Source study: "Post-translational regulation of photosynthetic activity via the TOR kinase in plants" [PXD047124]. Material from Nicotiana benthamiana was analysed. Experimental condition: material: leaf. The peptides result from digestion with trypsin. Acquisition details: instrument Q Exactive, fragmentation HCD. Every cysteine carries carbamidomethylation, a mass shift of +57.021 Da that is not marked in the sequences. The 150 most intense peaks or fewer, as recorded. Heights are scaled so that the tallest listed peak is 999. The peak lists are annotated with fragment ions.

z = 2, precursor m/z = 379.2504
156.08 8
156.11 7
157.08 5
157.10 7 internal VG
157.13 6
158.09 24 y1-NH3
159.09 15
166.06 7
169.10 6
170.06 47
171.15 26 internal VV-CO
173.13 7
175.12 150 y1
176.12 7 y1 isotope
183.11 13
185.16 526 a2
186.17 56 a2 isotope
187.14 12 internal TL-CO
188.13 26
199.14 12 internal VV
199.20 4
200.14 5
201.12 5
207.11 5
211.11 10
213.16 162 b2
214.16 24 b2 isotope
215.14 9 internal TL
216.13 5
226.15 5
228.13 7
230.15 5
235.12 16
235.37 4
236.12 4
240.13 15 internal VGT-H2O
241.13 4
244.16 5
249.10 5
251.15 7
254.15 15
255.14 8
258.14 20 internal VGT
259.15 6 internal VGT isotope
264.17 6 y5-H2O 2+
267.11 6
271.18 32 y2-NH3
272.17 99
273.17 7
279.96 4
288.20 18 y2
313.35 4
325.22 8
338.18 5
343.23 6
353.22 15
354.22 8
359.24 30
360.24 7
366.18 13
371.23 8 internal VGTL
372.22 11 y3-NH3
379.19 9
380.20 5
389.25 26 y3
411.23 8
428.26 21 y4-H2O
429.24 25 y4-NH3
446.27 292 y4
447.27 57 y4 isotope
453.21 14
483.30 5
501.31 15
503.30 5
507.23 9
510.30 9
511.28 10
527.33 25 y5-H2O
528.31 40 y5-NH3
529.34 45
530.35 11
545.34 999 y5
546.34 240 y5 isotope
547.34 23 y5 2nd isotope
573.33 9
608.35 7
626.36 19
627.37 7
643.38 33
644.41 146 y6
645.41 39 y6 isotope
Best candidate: LVVGTLR
Assignment confidence: 0.99
Chemical formula: C34H64N10O9
Precursor error: +0.6 ppm
Explained intensity: 81%
Bonds covered: 6 of 6
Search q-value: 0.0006
Order not fixed by the main ion series: none